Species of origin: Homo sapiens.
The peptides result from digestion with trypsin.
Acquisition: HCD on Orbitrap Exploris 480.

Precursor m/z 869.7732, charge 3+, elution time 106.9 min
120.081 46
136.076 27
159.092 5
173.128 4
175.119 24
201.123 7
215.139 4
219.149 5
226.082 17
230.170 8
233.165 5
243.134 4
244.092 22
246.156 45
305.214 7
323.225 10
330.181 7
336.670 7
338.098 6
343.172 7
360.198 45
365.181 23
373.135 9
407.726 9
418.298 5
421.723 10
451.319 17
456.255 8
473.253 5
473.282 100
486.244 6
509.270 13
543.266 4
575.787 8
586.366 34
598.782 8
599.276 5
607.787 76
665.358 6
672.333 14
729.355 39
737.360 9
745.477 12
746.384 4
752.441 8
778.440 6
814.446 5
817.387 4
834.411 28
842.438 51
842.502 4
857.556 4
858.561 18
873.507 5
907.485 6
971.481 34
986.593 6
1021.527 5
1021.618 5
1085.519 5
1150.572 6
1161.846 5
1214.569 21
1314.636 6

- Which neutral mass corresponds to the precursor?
  First m/z − 1.00728, then × 3: 2606.298 Da.

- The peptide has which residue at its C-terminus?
  Residue: arginine (R).

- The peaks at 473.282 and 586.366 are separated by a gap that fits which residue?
  The two peaks differ by 113.084; this matches leucine or isoleucine (L/I), residue mass 113.084.

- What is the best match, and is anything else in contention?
  * (tmtpro)-GM(ox)YGIENEVFLSLPC(triox)ILNAR, probability 90%

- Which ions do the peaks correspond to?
  y1 = 175.119 | y2 = 246.156 | y3 = 360.198 | y4 = 473.282 | y5 = 586.366 | y6 = 737.360 | y7 = 834.411 | b2 = 509.270 | b3 = 672.333 | b4 = 729.355 | b5 = 842.438 | b6 = 971.481 | b7 = 1085.519 | b8 = 1214.569 | y3-17 = 343.172 | y4-17 = 456.255 | y7-17 = 817.387 | b4-64 = 665.358 | b5-64 = 778.440 | b6-64 = 907.485 | b7-64 = 1021.527 | b8-64 = 1150.572 | a5 = 814.446 | int(LS-28) = 173.128 | int(LS) = 201.123 | int(IE-28) = 215.139 | int(EN-18) = 226.082 | int(IE) = 243.134 | int(EN) = 244.092 | int(ENE) = 373.135 | F immonium = 120.081 | Y immonium = 136.076 | tag ion = 305.214

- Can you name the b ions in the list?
  b2, b3, b4, b5, b6, b7 and b8.

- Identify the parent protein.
  L-lactate dehydrogenase B chain (LDHB, P07195), residues 280 to 299.

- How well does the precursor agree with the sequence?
  Calculated m/z 869.7754 implies an error of -2.6 ppm.

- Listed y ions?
  y1, y2, y3, y4, y5, y6 and y7.